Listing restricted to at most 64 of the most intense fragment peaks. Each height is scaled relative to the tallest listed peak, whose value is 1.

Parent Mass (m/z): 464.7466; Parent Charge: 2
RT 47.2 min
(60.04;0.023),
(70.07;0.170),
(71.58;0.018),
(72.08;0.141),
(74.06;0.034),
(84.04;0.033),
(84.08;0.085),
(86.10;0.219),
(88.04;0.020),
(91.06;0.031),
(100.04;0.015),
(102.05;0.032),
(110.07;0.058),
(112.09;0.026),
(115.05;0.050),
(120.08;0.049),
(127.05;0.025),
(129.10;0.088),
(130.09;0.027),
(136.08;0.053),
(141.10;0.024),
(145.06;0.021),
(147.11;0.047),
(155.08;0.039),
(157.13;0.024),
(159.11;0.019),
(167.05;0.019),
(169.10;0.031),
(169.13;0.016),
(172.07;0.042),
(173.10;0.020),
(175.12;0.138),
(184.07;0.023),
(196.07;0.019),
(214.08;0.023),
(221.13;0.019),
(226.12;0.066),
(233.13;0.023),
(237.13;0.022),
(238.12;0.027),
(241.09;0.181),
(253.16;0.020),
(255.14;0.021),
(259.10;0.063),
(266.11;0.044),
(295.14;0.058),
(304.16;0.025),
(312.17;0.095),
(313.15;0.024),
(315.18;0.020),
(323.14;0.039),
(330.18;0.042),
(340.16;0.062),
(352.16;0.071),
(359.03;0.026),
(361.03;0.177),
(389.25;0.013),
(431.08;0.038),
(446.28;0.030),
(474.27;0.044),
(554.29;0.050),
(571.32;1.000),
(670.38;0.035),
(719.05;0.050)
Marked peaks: 60.04: imm S; 70.07: imm P; 72.08: imm V; 84.04: imm E-H2O; 86.10: imm L/I; 102.05: imm E; 112.09: imm R-NH3; 115.05: b2; 127.05: internal-GS-H2O; 145.06: internal-GS; 155.08: internal-PG; 172.07: b3; 175.12: y1; 241.09: b4-H2O; 259.10: b4; 304.16: y2; 340.16: b5-H2O; 474.27: y4; 554.29: y5-NH3; 571.32: y5; 670.38: y6
Rank 1: GGGSVPGIER [firm, 99%]
Elemental formula: C38H65N13O14; Explained intensity: 59%; Protein match: Heterogeneous nuclear ribonucleoprotein M (HNRNPM, P52272); Protein's organism: Homo sapiens; Observed mass: 927.479 Da; Termini: one end was not made by the enzyme

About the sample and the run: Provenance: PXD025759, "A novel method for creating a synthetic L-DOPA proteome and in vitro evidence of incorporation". Species sampled: Homo sapiens. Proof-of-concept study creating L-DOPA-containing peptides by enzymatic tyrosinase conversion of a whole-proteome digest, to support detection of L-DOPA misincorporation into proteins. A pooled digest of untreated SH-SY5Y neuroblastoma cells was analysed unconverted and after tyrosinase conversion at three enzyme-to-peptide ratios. Sample conditions: strain: SH-SY5Y; material: cell lysate tryptic digest (pooled, untreated cells); treatment: tyrosinase conversion; dose: tyrosinase:peptide 10:1. Peptides were generated by digestion with trypsin. The measurements were made on Q Exactive.